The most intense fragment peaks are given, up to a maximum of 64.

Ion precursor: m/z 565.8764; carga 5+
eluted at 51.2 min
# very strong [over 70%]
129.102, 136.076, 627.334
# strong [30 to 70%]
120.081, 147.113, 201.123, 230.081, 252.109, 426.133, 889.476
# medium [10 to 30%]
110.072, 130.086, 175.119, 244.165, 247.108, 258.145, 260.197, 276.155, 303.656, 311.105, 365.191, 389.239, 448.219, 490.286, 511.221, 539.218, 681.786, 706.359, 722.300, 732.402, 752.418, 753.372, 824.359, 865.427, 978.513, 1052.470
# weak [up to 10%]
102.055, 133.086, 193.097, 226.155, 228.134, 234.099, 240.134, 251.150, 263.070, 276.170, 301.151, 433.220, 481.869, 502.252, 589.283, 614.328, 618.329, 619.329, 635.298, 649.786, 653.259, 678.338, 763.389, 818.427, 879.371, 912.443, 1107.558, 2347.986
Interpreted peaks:
y(1): 147.113
y(2): 276.155
y(3): 389.239
y(6): 752.418
y(7): 889.476
y(11)++: 627.334
y(13)++: 732.402
y(15)++: 818.427
b(2): 311.105
b(3): 426.133
b(4): 539.218
b(5): 653.259
b(11)++: 681.786
y(1)-H2O: 129.102
y(1)-NH3: 130.086
y(2)-H2O: 258.145
y(11)-H2O++: 618.329
b(2)-CH4SO: 247.108
a(4): 511.221
IN internal: 228.134
HI internal: 251.150
GGH internal: 252.109
M[Oxidation]D internal: 263.070
FK internal: 276.170
KGD internal: 301.151
IGGH internal: 365.191
DFKG internal: 448.219
Imm-E: 102.055
Imm-H: 110.072
Imm-F: 120.081
Imm-Y: 136.076
Proposed sequence: YM[Oxidation]DINFDFKGDPIGGHIHSYLLEK
Est. probability: 99%
Monoisotopic mass: 2824.3531 Da
Error: -2.6 ppm
Share of listed intensity explained: 65%
Bonds covered: 12 of 23
Protein match: Unconventional myosin-Ig (MYO1G, B0I1T2)
Position in protein: 165-188
Protein's organism: Homo sapiens
Residues the ladder does not order: Y1-M2, F6-K9, G10-D11, P12-I13, G14-I17, S19-L21

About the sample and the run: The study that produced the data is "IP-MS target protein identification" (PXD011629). Sample details: material: SDS-PAGE gel band of immunoprecipitate; treatment: immunoprecipitation with monoclonal antibody; extract: antibody pull-down, in-gel digest. Digestion of the proteins employed trypsin. Fragmentation | HCD.